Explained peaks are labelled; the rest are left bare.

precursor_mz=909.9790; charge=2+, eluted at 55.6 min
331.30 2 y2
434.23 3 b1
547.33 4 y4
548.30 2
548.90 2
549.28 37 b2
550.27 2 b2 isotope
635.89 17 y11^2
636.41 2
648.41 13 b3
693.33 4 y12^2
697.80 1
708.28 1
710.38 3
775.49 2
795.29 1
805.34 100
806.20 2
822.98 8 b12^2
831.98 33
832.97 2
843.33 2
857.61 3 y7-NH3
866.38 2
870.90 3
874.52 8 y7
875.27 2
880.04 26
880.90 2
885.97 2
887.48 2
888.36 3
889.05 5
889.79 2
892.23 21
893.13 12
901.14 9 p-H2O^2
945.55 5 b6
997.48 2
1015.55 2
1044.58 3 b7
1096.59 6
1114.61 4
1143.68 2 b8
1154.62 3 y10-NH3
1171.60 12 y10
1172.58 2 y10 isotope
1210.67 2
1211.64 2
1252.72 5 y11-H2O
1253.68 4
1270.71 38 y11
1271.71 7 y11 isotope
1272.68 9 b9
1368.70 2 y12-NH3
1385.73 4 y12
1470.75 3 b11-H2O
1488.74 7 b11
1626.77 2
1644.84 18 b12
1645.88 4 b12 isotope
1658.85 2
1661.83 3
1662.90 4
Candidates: {"[TMTpro]-EDVPAEVVESERR": "very strong"}
Modifications: a TMTpro tag on the N-terminus
Formula: C70[13C]7H128N20[15N]2O28
Error: -0.5 ppm
Intensity explained: 47%
Bond coverage: 9 of 12
Protein's organism: Streptomyces formicae
Precursor neutral mass: 1817.943 Da

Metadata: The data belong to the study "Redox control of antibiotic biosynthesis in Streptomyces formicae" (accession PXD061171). The sample is from Streptomyces formicae. Conditions of this sample: material: whole-cell biomass; medium: SFM agar; time: 5 days growth. Protease for the digest: trypsin. Measured on Orbitrap Eclipse (CID). Fragments were measured at unit resolution, so match them within 0.5 m/z.